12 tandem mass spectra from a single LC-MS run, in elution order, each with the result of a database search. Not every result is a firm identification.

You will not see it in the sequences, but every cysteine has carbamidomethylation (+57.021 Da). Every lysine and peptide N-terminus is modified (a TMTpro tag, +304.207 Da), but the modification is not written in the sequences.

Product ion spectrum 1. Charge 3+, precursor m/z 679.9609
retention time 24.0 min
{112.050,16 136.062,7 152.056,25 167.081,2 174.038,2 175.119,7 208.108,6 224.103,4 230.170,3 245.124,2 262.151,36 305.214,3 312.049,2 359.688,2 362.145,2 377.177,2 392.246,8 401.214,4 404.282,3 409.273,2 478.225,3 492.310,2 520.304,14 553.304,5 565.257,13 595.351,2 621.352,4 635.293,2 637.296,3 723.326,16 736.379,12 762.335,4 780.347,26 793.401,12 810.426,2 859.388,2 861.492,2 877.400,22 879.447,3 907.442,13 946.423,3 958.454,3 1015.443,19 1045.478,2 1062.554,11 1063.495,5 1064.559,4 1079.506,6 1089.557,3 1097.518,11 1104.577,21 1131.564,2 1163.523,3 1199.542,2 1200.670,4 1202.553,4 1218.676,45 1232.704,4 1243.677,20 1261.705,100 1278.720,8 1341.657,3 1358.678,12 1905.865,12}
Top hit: SQTN(deam)GNS(ph)SPGSASTDSR
Est. probability: 0.90
Error: -0.0 ppm
Source protein: Probable JmjC domain-containing histone demethylation protein 2C (Jmjd1c, Q69ZK6)
Interpreted peaks:
| m/z | ion |
|---|---|
| 175.12 | y1 |
| 245.12 | y2-NH3 |
| 262.15 | y2 |
| 305.21 | intact tag |
| 377.18 | y3 |
| 392.25 | b1 |
| 478.23 | y4 |
| 492.31 | a2 |
| 520.30 | b2 |
| 565.26 | y5 |
| 621.35 | b3 |
| 723.33 | y7 |
| 736.38 | b4 |
| 762.34 | y8-H2O |
| 780.35 | y8 |
| 793.40 | b5 |
| 859.39 | y9-H2O |
| 877.40 | y9 |
| 879.45 | a6 |
| 907.44 | b6 |
| 946.42 | y10-H2O |
| 1063.50 | b8-H3PO4 |

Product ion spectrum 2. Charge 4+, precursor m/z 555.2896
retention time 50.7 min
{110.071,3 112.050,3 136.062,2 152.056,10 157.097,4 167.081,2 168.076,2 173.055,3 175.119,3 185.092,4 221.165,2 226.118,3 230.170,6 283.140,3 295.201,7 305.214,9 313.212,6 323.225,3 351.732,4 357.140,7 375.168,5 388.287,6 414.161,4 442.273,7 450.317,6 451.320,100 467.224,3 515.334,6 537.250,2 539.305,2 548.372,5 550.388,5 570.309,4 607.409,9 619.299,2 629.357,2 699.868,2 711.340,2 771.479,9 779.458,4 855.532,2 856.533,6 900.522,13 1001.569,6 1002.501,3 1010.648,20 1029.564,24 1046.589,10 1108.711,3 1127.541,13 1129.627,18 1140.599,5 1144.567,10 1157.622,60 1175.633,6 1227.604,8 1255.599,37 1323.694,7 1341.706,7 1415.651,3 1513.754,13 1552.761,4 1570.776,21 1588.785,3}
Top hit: RQLS(ph)EEQPSGN(deam)GVK
Est. probability: 0.90
Error: +0.2 ppm
Source protein: mRNA (2'-O-methyladenosine-N(6)-)-methyltransferase (Pcif1, P59114)
Interpreted peaks:
| m/z | ion |
|---|---|
| 157.10 | internal-GV |
| 167.08 | internal-PS-H2O |
| 173.06 | internal-GN(deam) |
| 185.09 | internal-PS |
| 226.12 | internal-QP |
| 305.21 | intact tag |
| 351.73 | b3²⁺ |
| 357.14 | internal-PSGN(deam) |
| 414.16 | internal-PSGN(deam)G |
| 451.32 | y1 |
| 550.39 | y2 |
| 607.41 | y3 |
| 619.30 | b7-H2O²⁺ |
| 699.87 | b10-H3PO4²⁺ |
| 711.34 | b9-H2O²⁺ |
| 771.48 | b4-H3PO4 |
| 779.46 | y5 |
| 900.52 | b5-H3PO4 |
| 1029.56 | b6-H3PO4 |
| 1127.54 | b6 |
| 1157.62 | b7-H3PO4 |
| 1227.60 | a7 |
| 1255.60 | b7 |
| 1341.71 | b9-H3PO4 |
| 1513.75 | b11-H3PO4 |
| 1570.78 | b12-H3PO4 |

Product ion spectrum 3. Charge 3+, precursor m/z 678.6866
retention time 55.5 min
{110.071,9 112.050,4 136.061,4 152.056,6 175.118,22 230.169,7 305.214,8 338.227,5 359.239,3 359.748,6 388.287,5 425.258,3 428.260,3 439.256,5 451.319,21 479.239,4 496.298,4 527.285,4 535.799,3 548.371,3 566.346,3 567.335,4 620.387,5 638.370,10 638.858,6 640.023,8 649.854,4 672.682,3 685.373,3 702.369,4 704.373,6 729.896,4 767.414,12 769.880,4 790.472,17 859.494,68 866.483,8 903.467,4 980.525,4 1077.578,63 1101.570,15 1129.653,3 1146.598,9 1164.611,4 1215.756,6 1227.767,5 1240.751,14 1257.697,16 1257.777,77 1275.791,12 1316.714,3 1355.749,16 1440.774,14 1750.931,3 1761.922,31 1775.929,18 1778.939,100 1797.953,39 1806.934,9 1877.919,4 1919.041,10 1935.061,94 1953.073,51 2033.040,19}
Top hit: TLRDS(ph)PNVEAAHLAR
Est. probability: 0.99
Error: -0.0 ppm
Source protein: Zinc finger transcription factor Trps1 (Trps1, Q925H1)
Interpreted peaks:
| m/z | ion |
|---|---|
| 110.07 | H immonium |
| 175.12 | y1 |
| 305.21 | intact tag |
| 338.23 | b3²⁺ |
| 359.24 | y3 |
| 479.24 | b5²⁺ |
| 496.30 | y4 |
| 535.80 | b7-H3PO4²⁺ |
| 567.34 | y5 |
| 638.37 | y6 |
| 649.85 | b9-H3PO4²⁺ |
| 672.68 | parent-H2O³⁺ |
| 685.37 | b10-H3PO4²⁺ |
| 767.41 | y7 |
| 769.88 | b11²⁺ |
| 790.47 | b4 |
| 859.49 | b5-H3PO4 |
| 866.48 | y8 |
| 980.53 | y9 |
| 1077.58 | y10 |
| 1146.60 | y11-H3PO4 |
| 1440.77 | b11-H3PO4 |

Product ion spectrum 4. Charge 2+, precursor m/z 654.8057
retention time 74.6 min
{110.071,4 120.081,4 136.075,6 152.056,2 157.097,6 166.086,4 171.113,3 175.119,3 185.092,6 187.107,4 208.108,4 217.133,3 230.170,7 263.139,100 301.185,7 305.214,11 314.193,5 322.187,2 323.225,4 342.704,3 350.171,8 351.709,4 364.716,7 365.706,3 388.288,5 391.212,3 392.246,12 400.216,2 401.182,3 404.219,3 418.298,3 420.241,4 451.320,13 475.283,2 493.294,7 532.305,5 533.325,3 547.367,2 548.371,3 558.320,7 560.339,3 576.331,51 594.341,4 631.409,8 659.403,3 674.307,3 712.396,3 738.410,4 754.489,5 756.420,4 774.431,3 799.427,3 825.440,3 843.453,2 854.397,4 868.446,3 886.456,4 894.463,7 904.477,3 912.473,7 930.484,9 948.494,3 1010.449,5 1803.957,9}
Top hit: STT(ph)PTSSPF
Est. probability: 0.75
Also possible: STTPT(ph)SSPF (0.15); STTPTS(ph)SPF (0.05)
Source protein: Protein PRRC2C (Prrc2c, Q3TLH4)
Interpreted peaks, taking the likeliest candidate:
| m/z | ion |
|---|---|
| 120.08 | F immonium |
| 157.10 | internal-SP-CO |
| 166.09 | y1 |
| 185.09 | internal-SP |
| 263.14 | y2 |
| 305.21 | intact tag |
| 350.17 | y3 |
| 392.25 | b1 |
| 475.28 | b2-H2O |
| 493.29 | b2 |
| 576.33 | b3-H3PO4 |
| 674.31 | b3 |
| 774.43 | b5-H3PO4 |
| 854.40 | b5-H2O |
| 948.49 | b7-H3PO4 |

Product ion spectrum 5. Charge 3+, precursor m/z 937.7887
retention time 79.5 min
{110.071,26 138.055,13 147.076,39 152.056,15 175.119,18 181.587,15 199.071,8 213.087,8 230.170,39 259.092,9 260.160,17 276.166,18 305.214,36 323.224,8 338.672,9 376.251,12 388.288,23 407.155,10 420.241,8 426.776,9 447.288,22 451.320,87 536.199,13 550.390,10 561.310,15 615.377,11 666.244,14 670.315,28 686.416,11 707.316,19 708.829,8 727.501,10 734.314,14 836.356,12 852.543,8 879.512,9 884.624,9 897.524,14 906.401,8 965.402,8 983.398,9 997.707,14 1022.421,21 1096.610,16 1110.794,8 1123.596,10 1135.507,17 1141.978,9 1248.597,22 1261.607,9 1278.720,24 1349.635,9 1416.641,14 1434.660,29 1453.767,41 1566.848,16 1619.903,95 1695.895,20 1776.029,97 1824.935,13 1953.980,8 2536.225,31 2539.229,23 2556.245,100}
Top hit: KDELS(ph)DWSLAGEDDRETR with an M+1 precursor
Est. probability: 0.45
Also possible: KDELSDWS(ph)LAGEDDRETR with an M+1 precursor (0.45)
Source protein: RNA-binding protein FXR1 (Fxr1, Q61584)
Interpreted peaks, taking the likeliest candidate:
| m/z | ion |
|---|---|
| 175.12 | y1 |
| 276.17 | y2 |
| 305.21 | intact tag |
| 338.67 | y5²⁺ |
| 426.78 | b2²⁺ |
| 561.31 | y4 |
| 708.83 | y12-H2O²⁺ |
| 852.54 | b2 |
| 1278.72 | b6-H3PO4 |
| 1416.64 | y12-H2O |
| 1434.66 | y12 |

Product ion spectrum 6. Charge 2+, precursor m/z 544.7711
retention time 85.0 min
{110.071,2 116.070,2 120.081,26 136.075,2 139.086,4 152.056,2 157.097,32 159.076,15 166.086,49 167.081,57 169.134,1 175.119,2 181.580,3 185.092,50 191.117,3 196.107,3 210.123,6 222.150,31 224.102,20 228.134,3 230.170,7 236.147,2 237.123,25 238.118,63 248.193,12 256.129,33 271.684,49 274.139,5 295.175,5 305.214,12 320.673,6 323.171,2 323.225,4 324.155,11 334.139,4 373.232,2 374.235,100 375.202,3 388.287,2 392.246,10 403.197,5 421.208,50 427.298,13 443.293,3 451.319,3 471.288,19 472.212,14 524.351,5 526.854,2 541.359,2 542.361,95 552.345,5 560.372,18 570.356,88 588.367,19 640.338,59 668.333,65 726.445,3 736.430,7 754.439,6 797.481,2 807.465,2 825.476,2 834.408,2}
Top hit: S(ph)PVPSAF
Est. probability: 0.99
Error: +0.1 ppm
Source protein: Serine/arginine repetitive matrix protein 2 (Srrm2, Q8BTI8)
Interpreted peaks:
| m/z | ion |
|---|---|
| 120.08 | F immonium |
| 166.09 | y1 |
| 237.12 | y2 |
| 238.12 | internal-PSA-H2O |
| 256.13 | internal-PSA |
| 305.21 | intact tag |
| 324.16 | y3 |
| 403.20 | y4-H2O |
| 421.21 | y4 |
| 471.29 | b2-H3PO4 |
| 472.21 | b1 |
| 570.36 | b3-H3PO4 |
| 640.34 | a3 |
| 668.33 | b3 |
| 754.44 | b5-H3PO4 |
| 825.48 | b6-H3PO4 |
| 834.41 | b5-H2O |

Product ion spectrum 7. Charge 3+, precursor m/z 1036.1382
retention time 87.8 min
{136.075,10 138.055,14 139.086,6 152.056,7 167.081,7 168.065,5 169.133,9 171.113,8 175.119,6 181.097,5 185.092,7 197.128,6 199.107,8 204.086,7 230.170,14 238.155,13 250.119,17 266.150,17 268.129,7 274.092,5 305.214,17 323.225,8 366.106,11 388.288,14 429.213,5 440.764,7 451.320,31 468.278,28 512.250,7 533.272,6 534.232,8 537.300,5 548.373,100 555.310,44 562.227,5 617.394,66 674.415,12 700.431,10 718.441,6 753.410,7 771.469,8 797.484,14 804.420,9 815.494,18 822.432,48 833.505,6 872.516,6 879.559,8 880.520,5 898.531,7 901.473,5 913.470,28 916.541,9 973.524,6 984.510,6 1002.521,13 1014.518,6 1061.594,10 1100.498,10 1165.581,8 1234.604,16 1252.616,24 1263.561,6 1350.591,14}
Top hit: YSPTS(ph)PTYS(ph)PTSPVYTPTS(ph)PK
Est. probability: 0.45
Also possible: YSPTS(ph)PT(ph)YSPTSPVYTPTS(ph)PK (0.30); YSPTS(ph)PTYSPTS(ph)PVYTPTS(ph)PK (0.10); YSPTS(ph)PTY(ph)SPTSPVYTPTS(ph)PK (0.05)
Source protein: DNA-directed RNA polymerase II subunit RPB1 (Polr2a, P08775)
Interpreted peaks, taking the likeliest candidate:
| m/z | ion |
|---|---|
| 136.08 | Y immonium |
| 167.08 | internal-SP-H2O |
| 169.13 | internal-PV-CO |
| 171.11 | internal-PT-CO |
| 181.10 | internal-PT-H2O |
| 185.09 | internal-SP |
| 197.13 | internal-PV |
| 199.11 | internal-PT |
| 305.21 | intact tag |
| 366.11 | internal-PTS(ph) |
| 451.32 | y1 |
| 468.28 | b1 |
| 537.30 | b2-H2O |
| 548.37 | y2 |
| 555.31 | b2 |
| 617.39 | y3-H3PO4 |
| 718.44 | y4-H3PO4 |
| 753.41 | b4 |
| 815.49 | y5-H3PO4 |
| 822.43 | b5-H3PO4 |
| 913.47 | y5 |
| 916.54 | y6-H3PO4 |
| 1014.52 | y6 |
| 1100.50 | b7-H2O |
| 1263.56 | b8-H2O |
| 1350.59 | b9-H3PO4 |

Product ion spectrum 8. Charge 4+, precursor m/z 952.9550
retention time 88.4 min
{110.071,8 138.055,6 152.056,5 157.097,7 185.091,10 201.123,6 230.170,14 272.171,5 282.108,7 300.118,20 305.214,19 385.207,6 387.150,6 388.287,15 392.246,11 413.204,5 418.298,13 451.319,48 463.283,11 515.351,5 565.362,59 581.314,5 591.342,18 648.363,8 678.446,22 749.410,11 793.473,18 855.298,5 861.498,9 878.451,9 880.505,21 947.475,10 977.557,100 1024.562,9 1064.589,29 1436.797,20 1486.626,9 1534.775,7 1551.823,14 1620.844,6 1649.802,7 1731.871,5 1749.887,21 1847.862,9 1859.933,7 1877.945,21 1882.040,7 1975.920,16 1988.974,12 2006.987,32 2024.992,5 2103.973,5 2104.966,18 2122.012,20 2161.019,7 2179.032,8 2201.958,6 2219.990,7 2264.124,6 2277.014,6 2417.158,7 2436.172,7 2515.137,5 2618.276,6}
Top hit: SAQGTES(ph)GKDS(ph)EQEN(deam)GLGSLSPSDLNK
Est. probability: 0.90
Error: -0.0 ppm
Source protein: Telomerase-binding protein EST1A (Smg6, P61406)
Interpreted peaks:
| m/z | ion |
|---|---|
| 157.10 | internal-SP-CO |
| 185.09 | internal-SP |
| 201.12 | internal-SL |
| 282.11 | internal-PSD-H2O |
| 300.12 | internal-PSD |
| 305.21 | intact tag |
| 385.21 | internal-SLSP |
| 387.15 | internal-EQE |
| 392.25 | b1 |
| 413.20 | internal-PSDL |
| 451.32 | y1 |
| 463.28 | b2 |
| 565.36 | y2 |
| 591.34 | b3 |
| 648.36 | b4 |
| 678.45 | y3 |
| 749.41 | b5 |
| 793.47 | y4 |
| 878.45 | b6 |
| 880.51 | y5 |
| 947.48 | b7-H3PO4 |
| 977.56 | y6 |
| 1064.59 | y7 |
| 1436.80 | b9-H3PO4 |
| 1534.78 | b9 |
| 1551.82 | b10-H3PO4 |
| 1649.80 | b10 |
| 1847.86 | b12-H3PO4 |
| 1975.92 | b13-H3PO4 |
| 2104.97 | b14-H3PO4 |
| 2219.99 | b15-H3PO4 |
| 2277.01 | b16-H3PO4 |

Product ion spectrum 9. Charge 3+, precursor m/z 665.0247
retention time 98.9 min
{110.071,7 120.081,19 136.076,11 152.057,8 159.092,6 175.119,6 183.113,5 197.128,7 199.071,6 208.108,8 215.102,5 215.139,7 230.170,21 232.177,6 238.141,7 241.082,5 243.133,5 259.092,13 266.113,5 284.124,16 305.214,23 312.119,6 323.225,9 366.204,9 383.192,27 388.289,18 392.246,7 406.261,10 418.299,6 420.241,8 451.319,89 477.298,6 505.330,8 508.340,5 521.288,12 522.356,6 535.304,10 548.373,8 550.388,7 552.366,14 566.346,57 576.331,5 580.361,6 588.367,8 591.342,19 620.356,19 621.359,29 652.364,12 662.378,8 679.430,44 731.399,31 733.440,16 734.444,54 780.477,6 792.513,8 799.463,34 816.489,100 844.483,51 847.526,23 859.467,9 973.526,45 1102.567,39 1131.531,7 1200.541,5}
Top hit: TANAS(ph)LEEIIDK with an M+1 precursor
Est. probability: 0.99
Source protein: Intermembrane lipid transfer protein VPS13C (Vps13c, Q8BX70)
Interpreted peaks:
| m/z | ion |
|---|---|
| 305.21 | intact tag |
| 406.26 | b1 |
| 451.32 | y1 |
| 477.30 | b2 |
| 566.35 | y2 |
| 591.34 | b3 |
| 662.38 | b4 |
| 679.43 | y3 |
| 731.40 | b5-H3PO4 |
| 792.51 | y4 |
| 844.48 | b6-H3PO4 |
| 973.53 | b7-H3PO4 |
| 1102.57 | b8-H3PO4 |
| 1200.54 | b8 |

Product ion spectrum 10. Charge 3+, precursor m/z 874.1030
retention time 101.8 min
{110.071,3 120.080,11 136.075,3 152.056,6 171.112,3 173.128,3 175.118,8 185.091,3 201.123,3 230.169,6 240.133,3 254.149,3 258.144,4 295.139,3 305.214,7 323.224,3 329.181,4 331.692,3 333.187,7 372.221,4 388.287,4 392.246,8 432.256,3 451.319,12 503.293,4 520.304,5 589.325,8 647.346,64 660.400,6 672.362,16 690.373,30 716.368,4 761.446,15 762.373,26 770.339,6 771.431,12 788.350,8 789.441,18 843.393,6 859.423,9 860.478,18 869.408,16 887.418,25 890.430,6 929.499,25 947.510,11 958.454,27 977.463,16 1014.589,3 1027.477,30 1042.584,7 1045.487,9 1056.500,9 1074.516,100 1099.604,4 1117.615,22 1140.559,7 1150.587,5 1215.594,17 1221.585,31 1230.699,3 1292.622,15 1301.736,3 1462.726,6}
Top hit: SQS(ph)TVASLGLAFPSQN(deam)GSAVASR
Est. probability: 0.90
Error: +0.2 ppm
Source protein: Lysosomal-trafficking regulator (Lyst, P97412)
Interpreted peaks:
| m/z | ion |
|---|---|
| 120.08 | F immonium |
| 171.11 | internal-VA |
| 173.13 | internal-TV-CO |
| 175.12 | y1 |
| 185.09 | internal-PS |
| 201.12 | internal-TV |
| 240.13 | internal-VAS-H2O |
| 258.14 | internal-VAS |
| 305.21 | intact tag |
| 329.18 | internal-ASLG |
| 333.19 | y3 |
| 392.25 | b1 |
| 432.26 | y4 |
| 503.29 | y5 |
| 520.30 | b2 |
| 589.33 | b3-H3PO4 |
| 647.35 | y7 |
| 690.37 | b4-H3PO4 |
| 762.37 | y8 |
| 770.34 | b4-H2O |
| 788.35 | b4 |
| 789.44 | b5-H3PO4 |
| 859.42 | a5 |
| 860.48 | b6-H3PO4 |
| 869.41 | b5-H2O |
| 887.42 | b5 |
| 890.43 | y9 |
| 947.51 | b7-H3PO4 |
| 958.45 | b6 |
| 977.46 | y10 |
| 1027.48 | b7-H2O |
| 1045.49 | b7 |
| 1056.50 | y11-H2O |
| 1074.52 | y11 |
| 1117.62 | b9-H3PO4 |
| 1140.56 | b8-H2O |
| 1215.59 | b9 |
| 1221.59 | y12 |
| 1230.70 | b10-H3PO4 |
| 1292.62 | y13 |
| 1301.74 | b11-H3PO4 |
| 1462.73 | y15 |

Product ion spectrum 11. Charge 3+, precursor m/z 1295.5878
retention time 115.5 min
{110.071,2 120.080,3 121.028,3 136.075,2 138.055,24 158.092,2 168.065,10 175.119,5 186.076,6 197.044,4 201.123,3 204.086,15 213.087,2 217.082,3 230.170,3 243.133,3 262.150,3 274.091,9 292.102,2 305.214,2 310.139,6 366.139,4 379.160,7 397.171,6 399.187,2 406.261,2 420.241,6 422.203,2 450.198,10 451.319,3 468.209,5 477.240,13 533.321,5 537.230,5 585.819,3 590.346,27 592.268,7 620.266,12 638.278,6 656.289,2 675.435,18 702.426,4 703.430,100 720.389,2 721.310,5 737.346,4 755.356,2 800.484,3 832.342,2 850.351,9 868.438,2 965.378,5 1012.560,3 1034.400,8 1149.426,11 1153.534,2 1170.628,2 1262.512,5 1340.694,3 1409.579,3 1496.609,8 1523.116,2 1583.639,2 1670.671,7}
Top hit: DLGLPPDSASTVLSSELESSSFIDS(ph)DEEDNTSR with an M+1 precursor
Est. probability: 0.99
Source protein: Segment polarity protein dishevelled homolog DVL-1 (Dvl1, P51141)
Interpreted peaks:
| m/z | ion |
|---|---|
| 120.08 | F immonium |
| 158.09 | y1-NH3 |
| 175.12 | y1 |
| 201.12 | internal-TV |
| 213.09 | internal-PD |
| 217.08 | internal-SE |
| 243.13 | internal-EL |
| 262.15 | y2 |
| 305.21 | intact tag |
| 310.14 | internal-PPD |
| 397.17 | internal-PPDS |
| 420.24 | b1 |
| 468.21 | internal-PPDSA |
| 477.24 | y4 |
| 533.32 | b2 |
| 590.35 | b3 |
| 592.27 | y5 |
| 675.44 | a4 |
| 703.43 | b4 |
| 721.31 | y6 |
| 800.48 | b5 |
| 832.34 | y7-H2O |
| 850.35 | y7 |
| 965.38 | y8 |
| 1012.56 | b7 |
| 1034.40 | y9-H3PO4 |
| 1149.43 | y10-H3PO4 |
| 1170.63 | b9 |
| 1262.51 | y11-H3PO4 |
| 1340.69 | b11-H2O |
| 1409.58 | y12-H3PO4 |
| 1496.61 | y13-H3PO4 |
| 1583.64 | y14-H3PO4 |
| 1670.67 | y15-H3PO4 |

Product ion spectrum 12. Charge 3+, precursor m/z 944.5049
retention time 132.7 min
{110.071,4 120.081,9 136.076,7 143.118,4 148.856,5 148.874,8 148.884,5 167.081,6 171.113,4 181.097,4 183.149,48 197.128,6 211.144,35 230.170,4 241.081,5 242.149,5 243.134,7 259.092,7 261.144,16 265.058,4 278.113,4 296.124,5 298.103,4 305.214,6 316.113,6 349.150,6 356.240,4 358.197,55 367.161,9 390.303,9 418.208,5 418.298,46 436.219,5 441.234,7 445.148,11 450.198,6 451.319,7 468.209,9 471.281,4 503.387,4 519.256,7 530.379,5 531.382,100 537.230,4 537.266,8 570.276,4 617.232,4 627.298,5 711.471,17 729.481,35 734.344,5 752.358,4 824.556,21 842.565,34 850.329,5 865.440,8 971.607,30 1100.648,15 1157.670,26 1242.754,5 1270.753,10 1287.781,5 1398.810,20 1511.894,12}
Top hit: IIPTLEEGLQLPS(ph)PTATSQLPLE
Est. probability: 0.65
Also possible: IIPTLEEGLQLPSPTATS(ph)QLPLE (0.15); IIPTLEEGLQLPSPTAT(ph)SQLPLE (0.10); IIPTLEEGLQLPSPT(ph)ATSQLPLE (0.05)
Source protein: Heterogeneous nuclear ribonucleoprotein K (Hnrnpk, P61979)
Interpreted peaks, taking the likeliest candidate:
| m/z | ion |
|---|---|
| 143.12 | internal-GL-CO |
| 171.11 | internal-GL |
| 183.15 | internal-IP-CO |
| 211.14 | internal-IP |
| 241.08 | internal-EE-H2O |
| 242.15 | internal-LQ |
| 243.13 | y2-H2O |
| 259.09 | internal-EE |
| 261.14 | y2 |
| 265.06 | internal-PS(ph) |
| 298.10 | internal-EEG-H2O |
| 305.21 | intact tag |
| 316.11 | internal-EEG |
| 358.20 | y3 |
| 390.30 | a1 |
| 418.30 | b1 |
| 441.23 | internal-PTLE |
| 471.28 | y4 |
| 503.39 | a2 |
| 531.38 | b2 |
| 570.28 | internal-PTLEE |
| 627.30 | internal-PTLEEG |
| 711.47 | b4-H2O |
| 729.48 | b4 |
| 824.56 | b5-H2O |
| 842.57 | b5 |
| 971.61 | b6 |
| 1100.65 | b7 |
| 1157.67 | b8 |
| 1242.75 | a9 |
| 1270.75 | b9 |
| 1398.81 | b10 |
| 1511.89 | b11 |

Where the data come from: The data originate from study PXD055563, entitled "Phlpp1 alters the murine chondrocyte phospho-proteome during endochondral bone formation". The biological material was derived from Mus musculus. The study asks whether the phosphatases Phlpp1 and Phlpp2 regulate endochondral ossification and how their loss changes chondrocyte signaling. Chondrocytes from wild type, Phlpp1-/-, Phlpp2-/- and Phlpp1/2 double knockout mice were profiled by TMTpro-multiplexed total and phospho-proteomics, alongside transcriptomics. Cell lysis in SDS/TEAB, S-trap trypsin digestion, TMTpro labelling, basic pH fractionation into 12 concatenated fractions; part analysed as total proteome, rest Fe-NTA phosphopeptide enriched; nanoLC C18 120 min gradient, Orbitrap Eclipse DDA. Sample conditions: material: chondrocytes; extract: phosphopeptide enriched (Fe-NTA); fraction: 02. The sample was digested using trypsin.